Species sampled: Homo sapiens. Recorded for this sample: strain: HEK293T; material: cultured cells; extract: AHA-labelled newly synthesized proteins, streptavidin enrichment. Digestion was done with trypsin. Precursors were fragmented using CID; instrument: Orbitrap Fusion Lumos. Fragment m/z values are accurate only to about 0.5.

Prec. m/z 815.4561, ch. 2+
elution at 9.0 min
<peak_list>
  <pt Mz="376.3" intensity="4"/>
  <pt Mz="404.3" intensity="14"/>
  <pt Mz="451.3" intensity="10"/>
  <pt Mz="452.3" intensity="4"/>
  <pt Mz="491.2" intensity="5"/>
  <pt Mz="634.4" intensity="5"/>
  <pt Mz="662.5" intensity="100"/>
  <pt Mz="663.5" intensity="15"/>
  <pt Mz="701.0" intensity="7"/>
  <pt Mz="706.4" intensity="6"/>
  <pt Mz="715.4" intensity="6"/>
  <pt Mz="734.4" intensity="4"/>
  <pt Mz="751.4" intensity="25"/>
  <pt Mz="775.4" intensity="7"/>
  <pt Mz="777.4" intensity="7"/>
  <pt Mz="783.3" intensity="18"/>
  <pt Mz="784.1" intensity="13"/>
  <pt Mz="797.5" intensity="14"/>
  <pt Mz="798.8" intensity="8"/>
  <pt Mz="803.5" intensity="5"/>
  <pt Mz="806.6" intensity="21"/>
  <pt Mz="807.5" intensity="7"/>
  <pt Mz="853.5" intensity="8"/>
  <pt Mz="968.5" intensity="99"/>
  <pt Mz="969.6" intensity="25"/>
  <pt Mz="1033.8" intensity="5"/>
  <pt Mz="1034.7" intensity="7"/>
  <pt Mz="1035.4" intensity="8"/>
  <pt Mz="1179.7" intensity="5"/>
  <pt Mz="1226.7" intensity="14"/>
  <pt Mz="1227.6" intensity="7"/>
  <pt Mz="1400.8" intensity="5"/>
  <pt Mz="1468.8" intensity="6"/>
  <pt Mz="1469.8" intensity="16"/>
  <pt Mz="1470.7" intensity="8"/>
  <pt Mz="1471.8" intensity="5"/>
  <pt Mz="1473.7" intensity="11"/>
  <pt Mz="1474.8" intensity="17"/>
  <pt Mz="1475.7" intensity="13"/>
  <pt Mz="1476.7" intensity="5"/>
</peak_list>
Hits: {"[+304.2071]-VSSQFDPNK[+304.2071]": "confident"}
Molecular formula: C60[13C]14H118N14[15N]4O22
Backbone bonds with an ion: 6 of 8
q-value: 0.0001
Order not shown by the fragments: S3-Q4, P7-N8
Assignments: y1 = 451.3; y3 = 662.5; y4 = 777.4; y8 = 1226.7; b1 = 404.3; b2 = 491.2; b4 = 706.4; b5 = 853.5; b6 = 968.5; b8 = 1179.7; y6-H2O = 1034.7; a1 = 376.3; parent-H2O++ = 806.6; y3 M+1 = 663.5; b6 M+1 = 969.6; y8 M+1 = 1227.6